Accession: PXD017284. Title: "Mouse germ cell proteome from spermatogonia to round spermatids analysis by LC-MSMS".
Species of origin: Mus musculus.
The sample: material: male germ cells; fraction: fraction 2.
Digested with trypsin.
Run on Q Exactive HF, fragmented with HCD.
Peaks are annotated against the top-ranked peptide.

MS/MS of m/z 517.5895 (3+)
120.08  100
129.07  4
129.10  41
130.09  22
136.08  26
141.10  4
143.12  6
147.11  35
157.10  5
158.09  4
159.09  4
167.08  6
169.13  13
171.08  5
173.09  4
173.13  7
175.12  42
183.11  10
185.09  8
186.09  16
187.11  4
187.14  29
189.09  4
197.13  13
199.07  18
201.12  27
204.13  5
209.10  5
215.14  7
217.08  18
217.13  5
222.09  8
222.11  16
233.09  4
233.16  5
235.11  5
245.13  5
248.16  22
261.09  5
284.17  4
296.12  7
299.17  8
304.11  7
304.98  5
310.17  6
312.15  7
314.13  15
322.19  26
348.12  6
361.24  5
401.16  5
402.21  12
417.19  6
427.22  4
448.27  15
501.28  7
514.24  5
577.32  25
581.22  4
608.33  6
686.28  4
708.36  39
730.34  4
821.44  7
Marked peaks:
mz,ion
147.11,y1
248.16,y2
361.24,y3
448.27,y4
577.32,y5
708.36,y6
821.44,y7
201.12,b2
417.19,b4
514.24,b5
730.34,b7
129.10,y1-H2O
130.09,y1-NH3
183.11,b2-H2O
312.15,b3-H2O
173.13,a2
296.12,internal ESP-H2O
304.11,internal SES
314.13,internal ESP
348.12,internal MES
401.16,internal SESP
427.22,internal PSEI
Leading candidate: ISESPSEIMESLTK, firm, 99%
Elemental formula: C65H111N15O26S
Theoretical neutral mass: 1549.7545 Da
Intensity explained: 40%
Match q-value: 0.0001
Protein's organism: Mus musculus
Residues the ladder does not order: I1-S2, E3-S4, S6-E7